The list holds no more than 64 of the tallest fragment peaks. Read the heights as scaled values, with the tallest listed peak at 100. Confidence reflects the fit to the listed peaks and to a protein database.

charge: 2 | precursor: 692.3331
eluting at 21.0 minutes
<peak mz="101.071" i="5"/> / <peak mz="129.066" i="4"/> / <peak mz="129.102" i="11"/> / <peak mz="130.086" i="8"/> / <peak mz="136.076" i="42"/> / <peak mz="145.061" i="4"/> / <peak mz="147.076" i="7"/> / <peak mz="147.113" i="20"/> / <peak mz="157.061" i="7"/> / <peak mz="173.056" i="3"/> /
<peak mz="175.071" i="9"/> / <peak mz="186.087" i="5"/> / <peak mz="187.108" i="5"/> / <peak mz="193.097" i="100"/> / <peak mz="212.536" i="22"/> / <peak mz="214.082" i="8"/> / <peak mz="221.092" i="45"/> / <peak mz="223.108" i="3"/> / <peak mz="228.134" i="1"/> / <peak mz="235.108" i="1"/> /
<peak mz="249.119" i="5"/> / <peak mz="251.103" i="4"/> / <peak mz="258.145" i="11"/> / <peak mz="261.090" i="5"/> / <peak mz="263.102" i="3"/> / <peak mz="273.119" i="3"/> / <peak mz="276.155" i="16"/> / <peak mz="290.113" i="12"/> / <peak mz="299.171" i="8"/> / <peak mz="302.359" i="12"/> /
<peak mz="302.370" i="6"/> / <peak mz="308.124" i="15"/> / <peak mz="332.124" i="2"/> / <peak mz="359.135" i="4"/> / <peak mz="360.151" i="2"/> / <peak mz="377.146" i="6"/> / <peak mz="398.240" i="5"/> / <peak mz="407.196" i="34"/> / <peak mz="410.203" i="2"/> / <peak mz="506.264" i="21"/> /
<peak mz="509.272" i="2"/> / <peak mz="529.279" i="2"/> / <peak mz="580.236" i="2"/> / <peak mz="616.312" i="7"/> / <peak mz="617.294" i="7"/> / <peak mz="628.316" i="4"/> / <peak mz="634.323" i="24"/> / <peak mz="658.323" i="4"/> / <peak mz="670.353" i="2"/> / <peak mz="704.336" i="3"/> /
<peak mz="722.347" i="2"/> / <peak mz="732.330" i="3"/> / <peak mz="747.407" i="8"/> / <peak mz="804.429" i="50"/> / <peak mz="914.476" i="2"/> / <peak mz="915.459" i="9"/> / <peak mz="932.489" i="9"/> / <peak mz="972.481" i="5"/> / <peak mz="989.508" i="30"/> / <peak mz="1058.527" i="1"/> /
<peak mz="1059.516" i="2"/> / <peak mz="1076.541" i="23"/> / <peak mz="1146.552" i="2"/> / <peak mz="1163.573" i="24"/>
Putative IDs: {"GYSSGQGIQVMEK": 0.99}
Mods: none; Formula: C58H94N16O21S; Calculated monoisotopic mass: 1382.6500 Da; Backbone bonds with an ion: 11 of 12; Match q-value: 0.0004; Measured neutral mass: 1382.652 Da
Ion assignments:
193.097	a2
804.429	y7
221.092	b2
136.076	imm(Y)
407.196	y3
989.508	y9
634.323	y5
1163.573	y11
1076.541	y10
506.264	y4
147.113	y1
276.155	y2
308.124	b3
290.113	b3-H2O
258.145	y2-H2O
129.102	y1-H2O
932.489	y8
175.071	internal-SS
915.459	y8-NH3
747.407	y6
299.171	internal-QGI
130.086	y1-NH3
157.061	internal-SS-H2O
617.294	y5-NH3
616.312	y5-H2O
147.076	internal-SS-CO
377.146	b4-H2O
972.481	y9-NH3
186.087	internal-GQ
101.071	imm(Q)
398.240	internal-GIQV
261.090	internal-ME
251.103	internal-YS
145.061	internal-SG
732.330	b8-H2O
273.119	internal-SGQ
223.108	internal-YS-CO
360.151	internal-SSGQ
1059.516	y10-NH3
1146.552	y11-NH3
914.476	y8-H2O
580.236	b6
228.134	internal-QV
1058.527	y10-H2O

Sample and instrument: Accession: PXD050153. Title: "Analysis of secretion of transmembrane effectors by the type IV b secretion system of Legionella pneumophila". The origin of the sample is Legionella pneumophila. enzyme=trypsin. The instrument was Q Exactive, and the fragmentation method was HCD.